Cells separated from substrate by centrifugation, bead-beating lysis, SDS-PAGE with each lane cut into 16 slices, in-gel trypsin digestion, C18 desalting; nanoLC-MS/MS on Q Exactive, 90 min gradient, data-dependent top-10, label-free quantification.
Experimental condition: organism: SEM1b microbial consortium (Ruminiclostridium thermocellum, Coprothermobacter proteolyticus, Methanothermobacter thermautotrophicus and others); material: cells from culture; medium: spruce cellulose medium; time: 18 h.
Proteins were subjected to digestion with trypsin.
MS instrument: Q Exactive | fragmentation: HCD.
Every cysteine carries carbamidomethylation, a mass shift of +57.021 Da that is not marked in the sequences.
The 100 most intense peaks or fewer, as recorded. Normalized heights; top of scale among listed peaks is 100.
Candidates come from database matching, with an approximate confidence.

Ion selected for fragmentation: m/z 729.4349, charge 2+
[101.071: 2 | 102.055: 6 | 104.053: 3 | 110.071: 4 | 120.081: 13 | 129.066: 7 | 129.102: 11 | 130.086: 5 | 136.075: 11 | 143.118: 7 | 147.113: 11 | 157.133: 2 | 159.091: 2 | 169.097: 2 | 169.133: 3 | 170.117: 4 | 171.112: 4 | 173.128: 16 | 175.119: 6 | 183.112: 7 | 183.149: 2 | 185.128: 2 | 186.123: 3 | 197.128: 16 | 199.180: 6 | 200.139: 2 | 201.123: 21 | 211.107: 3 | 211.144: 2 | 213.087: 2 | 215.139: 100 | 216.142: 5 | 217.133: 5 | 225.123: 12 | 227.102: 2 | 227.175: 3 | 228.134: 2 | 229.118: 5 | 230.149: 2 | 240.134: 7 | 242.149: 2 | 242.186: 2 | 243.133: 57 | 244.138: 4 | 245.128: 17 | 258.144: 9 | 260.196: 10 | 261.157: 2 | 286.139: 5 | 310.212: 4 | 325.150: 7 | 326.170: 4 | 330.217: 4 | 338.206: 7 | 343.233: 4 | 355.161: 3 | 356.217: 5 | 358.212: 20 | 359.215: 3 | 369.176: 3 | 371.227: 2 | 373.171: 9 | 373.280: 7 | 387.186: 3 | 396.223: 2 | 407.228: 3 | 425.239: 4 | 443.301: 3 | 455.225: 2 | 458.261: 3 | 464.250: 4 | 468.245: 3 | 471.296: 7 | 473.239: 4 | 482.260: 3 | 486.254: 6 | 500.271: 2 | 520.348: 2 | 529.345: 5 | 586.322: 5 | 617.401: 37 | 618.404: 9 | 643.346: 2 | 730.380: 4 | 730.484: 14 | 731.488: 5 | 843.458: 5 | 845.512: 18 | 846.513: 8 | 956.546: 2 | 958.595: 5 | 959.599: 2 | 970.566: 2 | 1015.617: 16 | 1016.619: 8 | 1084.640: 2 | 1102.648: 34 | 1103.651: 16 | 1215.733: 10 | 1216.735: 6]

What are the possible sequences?
- EIISAVDLPFILK, probability 0.99

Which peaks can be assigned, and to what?
a1: 102.06
imm. F: 120.08
y1-H2O: 129.10
y1-NH3: 130.09
int AV-CO: 143.12
y1: 147.11
int AV: 171.11
int IS-CO: 173.13
int IS-H2O: 183.11
int LP-CO: 183.15
int II-CO: 199.18
int IS: 201.12
int LP: 211.14
a2: 215.14
a2 13C: 216.14
int PF-CO: 217.13
b2-H2O: 225.12
int II: 227.18
int DL: 229.12
int SAV-H2O: 240.13
y2-H2O: 242.19
b2: 243.13
b2 13C: 244.14
int PF: 245.13
int SAV: 258.14
y2: 260.20
int FI: 261.16
int AVD: 286.14
int DLP: 326.17
b3-H2O: 338.21
b3: 356.22
int LPF: 358.21
int LPF 13C: 359.22
int ISAV: 371.23
int SAVD: 373.17
y3: 373.28
b4-H2O: 425.24
int LPFI: 471.30
int DLPF: 473.24
y4: 520.35
y5: 617.40
y5 13C: 618.40
y7: 845.51
y7 13C: 846.51
y9: 1015.62
y9 13C: 1016.62
y10-H2O: 1084.64
y10: 1102.65
y10 13C: 1103.65
y11: 1215.73
y11 13C: 1216.74

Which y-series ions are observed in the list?
y1, y2, y3, y4, y5, y7, y9, y10 and y11.

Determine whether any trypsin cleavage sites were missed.
None present.

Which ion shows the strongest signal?
That's a2 at m/z 215.139, in other words the first 2 residues (EI), charge 1+, minus CO.